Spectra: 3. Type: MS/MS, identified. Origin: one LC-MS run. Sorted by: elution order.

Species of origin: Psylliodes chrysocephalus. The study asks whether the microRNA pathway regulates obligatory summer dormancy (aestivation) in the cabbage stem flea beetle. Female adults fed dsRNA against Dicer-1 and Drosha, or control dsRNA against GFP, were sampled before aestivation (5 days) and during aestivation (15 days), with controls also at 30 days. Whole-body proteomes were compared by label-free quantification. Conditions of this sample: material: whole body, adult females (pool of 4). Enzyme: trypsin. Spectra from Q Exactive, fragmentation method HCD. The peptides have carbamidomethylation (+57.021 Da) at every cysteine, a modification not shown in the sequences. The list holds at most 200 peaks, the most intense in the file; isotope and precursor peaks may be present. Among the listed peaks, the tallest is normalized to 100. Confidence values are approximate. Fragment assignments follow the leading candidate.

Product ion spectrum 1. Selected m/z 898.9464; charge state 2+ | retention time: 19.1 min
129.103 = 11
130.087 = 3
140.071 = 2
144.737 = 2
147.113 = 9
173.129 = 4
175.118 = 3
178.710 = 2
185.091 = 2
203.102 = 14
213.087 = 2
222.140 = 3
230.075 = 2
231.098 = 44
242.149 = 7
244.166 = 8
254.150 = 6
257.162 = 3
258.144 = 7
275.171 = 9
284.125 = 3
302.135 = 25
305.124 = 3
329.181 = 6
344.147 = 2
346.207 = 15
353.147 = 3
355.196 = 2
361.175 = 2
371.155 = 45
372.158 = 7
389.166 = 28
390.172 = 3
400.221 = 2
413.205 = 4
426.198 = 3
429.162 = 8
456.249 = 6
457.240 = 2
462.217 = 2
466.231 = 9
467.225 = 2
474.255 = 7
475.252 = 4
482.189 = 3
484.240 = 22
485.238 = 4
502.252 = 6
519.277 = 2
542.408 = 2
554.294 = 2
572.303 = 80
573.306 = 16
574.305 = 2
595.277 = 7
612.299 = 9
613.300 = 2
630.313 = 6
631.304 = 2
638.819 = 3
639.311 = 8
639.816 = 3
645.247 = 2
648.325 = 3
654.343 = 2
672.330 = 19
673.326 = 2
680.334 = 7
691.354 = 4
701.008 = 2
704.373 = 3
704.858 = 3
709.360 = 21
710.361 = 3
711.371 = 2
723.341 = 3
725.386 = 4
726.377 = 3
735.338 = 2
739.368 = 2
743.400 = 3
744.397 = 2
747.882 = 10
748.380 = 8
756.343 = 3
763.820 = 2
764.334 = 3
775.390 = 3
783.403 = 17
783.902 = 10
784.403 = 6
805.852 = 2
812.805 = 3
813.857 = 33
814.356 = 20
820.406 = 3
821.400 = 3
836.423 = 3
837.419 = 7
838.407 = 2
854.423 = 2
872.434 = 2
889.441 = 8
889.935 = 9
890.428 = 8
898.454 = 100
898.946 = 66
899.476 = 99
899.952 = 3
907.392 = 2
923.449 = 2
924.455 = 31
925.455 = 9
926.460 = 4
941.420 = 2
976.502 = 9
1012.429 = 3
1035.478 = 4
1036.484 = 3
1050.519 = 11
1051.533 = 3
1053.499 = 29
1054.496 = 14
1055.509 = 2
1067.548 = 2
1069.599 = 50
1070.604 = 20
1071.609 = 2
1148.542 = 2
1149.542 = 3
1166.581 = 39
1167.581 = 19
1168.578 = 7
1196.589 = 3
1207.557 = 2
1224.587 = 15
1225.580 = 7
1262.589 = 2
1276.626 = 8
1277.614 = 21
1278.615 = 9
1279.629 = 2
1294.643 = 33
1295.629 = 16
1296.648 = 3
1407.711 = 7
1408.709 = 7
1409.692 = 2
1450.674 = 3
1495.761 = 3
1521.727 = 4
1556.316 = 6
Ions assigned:
- 147.113: y1 +K
- 275.171: y2 +Q
- 346.207: y3 +A
- 475.252: y4 +E
- 572.303: y5 +P
- 709.360: y6 +H
- 837.419: y7 +Q
- 924.455: y8 +S
- 1053.499: y9 +E
- 1166.581: y10 +L
- 1294.643: y11 +Q
- 1407.711: y12 +I
- 704.373: y12++
- 747.882: y13++ +S
- 783.403: y14++ +A
- 231.098: b2 +TE
- 302.135: b3 +A
- 389.166: b4 +S
- 502.252: b5 +I
- 630.313: b6 +Q
- 743.400: b7 +L
- 872.434: b8 +E
- 1224.587: b11 +SQH
- 1450.674: b13 +PE
- 1521.727: b14 +A
- 129.103: y1-H2O
- 130.087: y1-NH3
- 257.162: y2-H2O
- 258.144: y2-NH3
- 329.181: y3-NH3
- 457.240: y4-H2O
- 554.294: y5-H2O
- 691.354: y6-H2O
- 820.406: y7-NH3
- 1035.478: y9-H2O
- 1149.542: y10-NH3
- 1276.626: y11-H2O
- 1277.614: y11-NH3
- 638.819: y11-H2O++
- 639.311: y11-NH3++
- 739.368: y13-NH3++
- 213.087: b2-H2O
- 284.125: b3-H2O
- 371.155: b4-H2O
- 484.240: b5-H2O
- 612.299: b6-H2O
- 725.386: b7-H2O
- 726.377: b7-NH3
- 854.423: b8-H2O
- 1207.557: b11-NH3
- 203.102: a2
- 361.175: a4
- 474.255: a5
- 1196.589: a11
- 889.441: parent-H2O++
- 242.149: internal IQ
- 400.221: internal ASIQ
- 426.198: internal PEAQ
- 372.158: b4-H2O isotope
- 390.172: b4 isotope
- 573.306: y5 isotope
- 574.305: y5 2nd isotope
- 613.300: b6-H2O isotope
- 639.816: y11-NH3++ isotope
- 710.361: y6 isotope
- 744.397: b7 isotope
- 748.380: y13++ isotope
- 783.902: y14++ isotope
- 784.403: y14++ 2nd isotope
- 889.935: parent-H2O++ isotope
- 890.428: parent-H2O++ 2nd isotope
- 925.455: y8 isotope
- 926.460: y8 2nd isotope
- 1036.484: y9-H2O isotope
- 1054.496: y9 isotope
- 1167.581: y10 isotope
- 1168.578: y10 2nd isotope
- 1225.580: b11 isotope
- 1278.615: y11-NH3 isotope
- 1279.629: y11-NH3 2nd isotope
- 1408.709: y12 isotope
Top hit: TEASIQLESQHPEAQK with an M+1 precursor (prob. 99%)

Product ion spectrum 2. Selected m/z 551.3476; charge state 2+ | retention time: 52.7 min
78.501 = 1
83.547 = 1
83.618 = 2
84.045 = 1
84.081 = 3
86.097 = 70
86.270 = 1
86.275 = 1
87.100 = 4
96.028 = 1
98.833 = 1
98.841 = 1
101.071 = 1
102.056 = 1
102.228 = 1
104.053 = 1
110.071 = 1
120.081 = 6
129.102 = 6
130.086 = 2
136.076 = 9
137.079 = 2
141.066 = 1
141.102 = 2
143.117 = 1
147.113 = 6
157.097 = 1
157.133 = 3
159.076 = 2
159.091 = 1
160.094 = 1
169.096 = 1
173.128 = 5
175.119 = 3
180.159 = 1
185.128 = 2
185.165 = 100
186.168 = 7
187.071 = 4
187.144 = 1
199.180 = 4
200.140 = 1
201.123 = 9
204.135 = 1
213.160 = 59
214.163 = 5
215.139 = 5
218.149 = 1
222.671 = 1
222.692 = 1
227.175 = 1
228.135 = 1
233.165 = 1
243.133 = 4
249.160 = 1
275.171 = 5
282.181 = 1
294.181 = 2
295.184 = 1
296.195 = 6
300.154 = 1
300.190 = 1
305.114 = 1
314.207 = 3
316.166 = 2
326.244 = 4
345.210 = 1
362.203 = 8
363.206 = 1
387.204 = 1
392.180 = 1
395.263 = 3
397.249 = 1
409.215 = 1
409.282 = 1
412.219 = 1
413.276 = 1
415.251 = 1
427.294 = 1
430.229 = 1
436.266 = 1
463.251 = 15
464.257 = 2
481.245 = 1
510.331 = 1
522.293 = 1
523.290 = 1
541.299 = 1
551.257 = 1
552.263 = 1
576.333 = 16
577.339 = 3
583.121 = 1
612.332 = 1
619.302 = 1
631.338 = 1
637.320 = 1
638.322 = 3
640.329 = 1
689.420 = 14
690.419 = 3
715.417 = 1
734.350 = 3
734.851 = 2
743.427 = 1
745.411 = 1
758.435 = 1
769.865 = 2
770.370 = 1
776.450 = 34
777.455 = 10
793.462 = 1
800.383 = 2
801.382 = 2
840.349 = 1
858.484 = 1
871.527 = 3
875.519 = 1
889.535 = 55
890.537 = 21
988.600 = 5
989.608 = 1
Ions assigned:
- 147.113: y1 +K
- 218.149: y2 +A
- 275.171: y3 +G
- 362.203: y4 +S
- 463.251: y5 +T
- 576.333: y6 +L
- 689.420: y7 +L
- 345.210: y7++
- 776.450: y8 +S
- 889.535: y9 +L
- 988.600: y10 +V
- 213.160: b2 +LV
- 326.244: b3 +L
- 413.276: b4 +S
- 129.102: y1-H2O
- 130.086: y1-NH3
- 200.140: y2-H2O
- 201.123: y2-NH3
- 758.435: y8-H2O
- 871.527: y9-H2O
- 436.266: y9-H2O++
- 395.263: b4-H2O
- 185.165: a2
- 187.144: internal LT-CO
- 199.180: internal LL-CO
- 215.139: internal LT
- 227.175: internal LL
- 282.181: internal VLS-H2O
- 296.195: internal LSL-H2O
- 300.190: internal VLS
- 314.207: internal LSL
- 415.251: internal SLLT
- 427.294: internal LSLL
- 84.081: imm(K-NH3)
- 86.097: imm(L/I)
- 87.100: imm(L/I) isotope
- 186.168: a2 isotope
- 214.163: b2 isotope
- 363.206: y4 isotope
- 464.257: y5 isotope
- 577.339: y6 isotope
- 690.419: y7 isotope
- 777.455: y8 isotope
- 890.537: y9 isotope
- 989.608: y10 isotope
Top hit: LVLSLLTSGAK (prob. 99%)

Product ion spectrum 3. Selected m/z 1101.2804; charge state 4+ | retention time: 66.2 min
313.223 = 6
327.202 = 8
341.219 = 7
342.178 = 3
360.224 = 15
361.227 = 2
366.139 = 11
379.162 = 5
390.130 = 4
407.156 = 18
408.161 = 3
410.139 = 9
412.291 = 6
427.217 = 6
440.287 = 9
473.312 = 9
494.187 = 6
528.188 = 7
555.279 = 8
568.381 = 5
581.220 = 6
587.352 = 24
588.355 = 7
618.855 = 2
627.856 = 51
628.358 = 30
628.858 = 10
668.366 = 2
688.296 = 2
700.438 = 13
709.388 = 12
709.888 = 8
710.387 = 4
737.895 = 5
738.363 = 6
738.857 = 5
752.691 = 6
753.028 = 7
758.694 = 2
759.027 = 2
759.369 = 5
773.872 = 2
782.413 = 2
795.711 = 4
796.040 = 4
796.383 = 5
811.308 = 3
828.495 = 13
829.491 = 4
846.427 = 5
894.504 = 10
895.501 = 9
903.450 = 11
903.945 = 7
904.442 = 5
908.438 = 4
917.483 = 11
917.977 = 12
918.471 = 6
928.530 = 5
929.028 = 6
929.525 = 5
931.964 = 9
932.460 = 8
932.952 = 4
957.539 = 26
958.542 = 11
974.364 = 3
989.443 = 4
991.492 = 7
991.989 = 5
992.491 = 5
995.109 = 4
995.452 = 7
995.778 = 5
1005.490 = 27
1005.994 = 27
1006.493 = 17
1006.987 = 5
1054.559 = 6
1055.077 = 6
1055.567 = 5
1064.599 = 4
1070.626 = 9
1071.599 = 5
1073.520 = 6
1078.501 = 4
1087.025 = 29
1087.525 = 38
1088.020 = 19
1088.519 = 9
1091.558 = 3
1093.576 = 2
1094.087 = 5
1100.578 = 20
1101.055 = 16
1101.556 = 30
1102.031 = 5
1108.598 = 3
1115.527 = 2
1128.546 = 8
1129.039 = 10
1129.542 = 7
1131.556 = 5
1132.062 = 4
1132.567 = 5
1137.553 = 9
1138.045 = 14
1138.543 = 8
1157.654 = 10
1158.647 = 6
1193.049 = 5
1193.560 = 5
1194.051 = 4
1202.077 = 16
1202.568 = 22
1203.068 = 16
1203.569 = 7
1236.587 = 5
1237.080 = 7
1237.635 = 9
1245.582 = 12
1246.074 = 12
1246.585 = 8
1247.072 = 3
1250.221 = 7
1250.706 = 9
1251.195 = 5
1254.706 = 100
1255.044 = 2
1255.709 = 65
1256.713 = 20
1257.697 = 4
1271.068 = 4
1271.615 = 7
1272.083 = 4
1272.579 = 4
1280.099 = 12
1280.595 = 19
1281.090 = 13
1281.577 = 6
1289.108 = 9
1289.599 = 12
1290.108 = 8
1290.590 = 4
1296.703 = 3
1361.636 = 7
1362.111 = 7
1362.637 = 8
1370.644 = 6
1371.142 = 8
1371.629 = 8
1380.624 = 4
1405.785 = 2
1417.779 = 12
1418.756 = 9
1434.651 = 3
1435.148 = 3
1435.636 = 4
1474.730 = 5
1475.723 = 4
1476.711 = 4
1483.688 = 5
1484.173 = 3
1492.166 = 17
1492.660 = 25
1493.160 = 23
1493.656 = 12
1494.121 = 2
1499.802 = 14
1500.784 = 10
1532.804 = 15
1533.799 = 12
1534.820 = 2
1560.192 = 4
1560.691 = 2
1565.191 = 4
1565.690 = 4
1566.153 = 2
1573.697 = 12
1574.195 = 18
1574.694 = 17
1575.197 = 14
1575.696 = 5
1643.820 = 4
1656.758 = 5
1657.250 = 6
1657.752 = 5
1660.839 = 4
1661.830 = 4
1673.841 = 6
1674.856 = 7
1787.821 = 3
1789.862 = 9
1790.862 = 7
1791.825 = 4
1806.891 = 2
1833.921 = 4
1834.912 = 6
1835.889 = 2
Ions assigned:
- 360.224: y3 +NVK
- 473.312: y4 +L
- 587.352: y5 +N
- 700.438: y6 +I
- 828.495: y7 +Q
- 957.539: y8 +E
- 1070.626: y9 +I
- 1157.654: y10 +S
- 1254.706: y11 +P
- 627.856: y11++
- 1417.779: y12 +Y
- 709.388: y12++
- 1532.804: y13 +D
- 1660.839: y14 +Q
- 341.219: b4
- 440.287: b5 +V
- 568.381: b6 +K
- 894.504: b9 +PND
- 1064.599: b11 +GI
- 737.895: b14++ +CHL
- 903.450: b17++ +SED
- 931.964: b18++ +G
- 1005.490: b19++ +F
- 1087.025: b20++ +Y
- 1137.553: b21++ +T
- 758.694: b21+++
- 1202.077: b22++ +E
- 1245.582: b23++ +S
- 1289.108: b24++ +S
- 1370.644: b25++ +Y
- 1434.651: b26++ +Q
- 1492.166: b27++ +D
- 995.109: b27+++
- 1573.697: b28++ +Y
- 618.855: y11-H2O++
- 1643.820: y14-NH3
- 1806.891: y15-NH3
- 1673.841: b16-NH3
- 1078.501: b20-NH3++
- 1128.546: b21-H2O++
- 1193.049: b22-H2O++
- 1236.587: b23-H2O++
- 1280.099: b24-H2O++
- 1361.636: b25-H2O++
- 1362.111: b25-NH3++
- 1483.688: b27-NH3++
- 1565.191: b28-NH3++
- 1656.758: b30-H2O++
- 313.223: a4
- 412.291: a5
- 327.202: internal LNV
- 342.178: internal NLN
- 379.162: internal SYQ
- 407.156: internal YQD
- 427.217: internal PSIE
- 494.187: internal SYQD
- 555.279: internal PSIEQ
- 668.366: internal PSIEQI
- 361.227: y3 isotope
- 408.161: internal YQD isotope
- 588.355: y5 isotope
- 628.358: y11++ isotope
- 628.858: y11++ 2nd isotope
- 709.888: y12++ isotope
- 710.387: y12++ 2nd isotope
- 759.027: b21+++ isotope
- 759.369: b21+++ 2nd isotope
- 829.491: y7 isotope
- 895.501: b9 isotope
- 903.945: b17++ isotope
- 904.442: b17++ 2nd isotope
- 932.460: b18++ isotope
- 958.542: y8 isotope
- 995.452: b27+++ isotope
- 995.778: b27+++ 2nd isotope
- 1005.994: b19++ isotope
- 1006.493: b19++ 2nd isotope
- 1006.987: b19++ 3rd isotope
- 1087.525: b20++ isotope
- 1088.020: b20++ 2nd isotope
- 1088.519: b20++ 3rd isotope
- 1129.039: b21-H2O++ isotope
- 1129.542: b21-H2O++ 2nd isotope
- 1138.045: b21++ isotope
- 1138.543: b21++ 2nd isotope
- 1158.647: y10 isotope
- 1193.560: b22-H2O++ isotope
- 1202.568: b22++ isotope
- 1203.068: b22++ 2nd isotope
- 1203.569: b22++ 3rd isotope
- 1237.080: b23-H2O++ isotope
- 1246.074: b23++ isotope
- 1246.585: b23++ 2nd isotope
- 1255.709: y11 isotope
- 1256.713: y11 2nd isotope
- 1280.595: b24-H2O++ isotope
- 1281.090: b24-H2O++ 2nd isotope
- 1289.599: b24++ isotope
- 1290.108: b24++ 2nd isotope
- 1371.142: b25++ isotope
- 1435.148: b26++ isotope
- 1492.660: b27++ isotope
- 1493.160: b27++ 2nd isotope
- 1493.656: b27++ 3rd isotope
- 1533.799: y13 isotope
- 1565.690: b28-NH3++ isotope
- 1574.195: b28++ isotope
- 1574.694: b28++ 2nd isotope
- 1575.197: b28++ 3rd isotope
- 1657.250: b30-H2O++ isotope
- 1657.752: b30-H2O++ 2nd isotope
- 1661.830: y14 isotope
- 1674.856: b16-NH3 isotope
Top hit: LGGIVKPNDGICHLSEDGFYTESSYQDYPSIEQINLNVK with an M+2 precursor (prob. 99%)